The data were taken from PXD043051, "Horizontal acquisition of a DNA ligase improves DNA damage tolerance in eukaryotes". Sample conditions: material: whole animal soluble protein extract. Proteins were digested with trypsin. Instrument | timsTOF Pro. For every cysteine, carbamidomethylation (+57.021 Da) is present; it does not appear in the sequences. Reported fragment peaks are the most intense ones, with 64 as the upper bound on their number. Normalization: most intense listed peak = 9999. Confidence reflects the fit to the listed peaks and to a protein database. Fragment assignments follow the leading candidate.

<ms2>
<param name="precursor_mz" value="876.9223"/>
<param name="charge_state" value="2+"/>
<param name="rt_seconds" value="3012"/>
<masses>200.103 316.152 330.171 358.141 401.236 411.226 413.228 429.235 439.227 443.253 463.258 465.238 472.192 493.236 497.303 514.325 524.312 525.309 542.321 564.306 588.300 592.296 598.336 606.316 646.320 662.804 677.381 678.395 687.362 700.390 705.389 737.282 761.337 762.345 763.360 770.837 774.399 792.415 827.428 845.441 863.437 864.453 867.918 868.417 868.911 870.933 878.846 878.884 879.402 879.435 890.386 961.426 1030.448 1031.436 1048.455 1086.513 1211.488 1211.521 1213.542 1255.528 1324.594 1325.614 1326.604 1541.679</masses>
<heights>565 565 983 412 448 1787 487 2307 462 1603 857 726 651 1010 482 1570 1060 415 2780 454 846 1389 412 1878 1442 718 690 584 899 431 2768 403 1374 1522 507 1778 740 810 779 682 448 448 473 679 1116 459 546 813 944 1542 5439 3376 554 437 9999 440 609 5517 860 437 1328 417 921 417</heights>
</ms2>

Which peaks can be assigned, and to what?
646.320 y5, 761.337 y6, 890.386 y7, 961.426 y8, 1048.455 y9, 1211.521 y10, 1324.594 y11, 662.804 y11^2, 770.837 y13^2, 429.235 b4, 542.321 b5, 705.389 b6, 792.415 b7, 863.437 b8, 1030.448 y9-H2O, 1031.436 y9-NH3, 411.226 b4-H2O, 524.312 b5-H2O, 687.362 b6-H2O, 774.399 b7-H2O, 845.441 b8-H2O, 514.325 a5, 867.918 precursor-H2O^2, 868.417 precursor-NH3^2, 316.152 internal VSE, 868.911 precursor-NH3^2 isotope

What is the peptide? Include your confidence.
IVSELYSAEDNDLER, secure, 99%

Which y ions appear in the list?
y5, y6, y7, y8, y9, y10, y11 and y13.

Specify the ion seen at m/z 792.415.
The annotation at m/z 792.415 is b7, which stands for the first 7 residues (IVSELYS), charge 1+.

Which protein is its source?
Translation initiation factor eIF2B subunit beta (EDS130_LOCUS8837, A0A813YBX6, Adineta ricciae), residues 400 to 414; it is shared, with other genes numbering 5.